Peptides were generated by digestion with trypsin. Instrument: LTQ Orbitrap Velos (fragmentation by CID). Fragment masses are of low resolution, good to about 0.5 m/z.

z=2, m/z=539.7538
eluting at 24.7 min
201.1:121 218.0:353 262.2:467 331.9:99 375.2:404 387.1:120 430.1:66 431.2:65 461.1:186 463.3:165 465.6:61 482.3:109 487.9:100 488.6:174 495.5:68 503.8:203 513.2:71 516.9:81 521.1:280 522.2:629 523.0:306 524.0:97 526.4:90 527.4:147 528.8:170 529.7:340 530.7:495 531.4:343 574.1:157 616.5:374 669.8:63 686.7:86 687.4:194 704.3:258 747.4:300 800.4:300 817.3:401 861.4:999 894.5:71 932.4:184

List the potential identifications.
{"GC(cam)NMQIIDK": "99%"}

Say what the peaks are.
{"861.4": "y7", "530.7": "parent-H2O 2+", "262.2": "y2", "375.2": "y3", "817.3": "b7", "616.5": "y5", "218.0": "b2", "747.4": "y6", "800.4": "b7-NH3", "704.3": "b6", "932.4": "b8", "463.3": "b4", "574.1": "b5-NH3"}

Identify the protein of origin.
Allergen Asp f 4 like protein (HYQ45_000607, A0A8I3AXF4), residues 117 to 125 (shared; other genes: 4).

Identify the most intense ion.
At m/z 861.4: y7, corresponding to the last 7 residues (NMQIIDK), charge 1+.

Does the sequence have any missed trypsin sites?
The peptide contains none.

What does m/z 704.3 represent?
m/z 704.3 corresponds to b6, i.e. the first 6 residues (GCNMQI), charge 1+.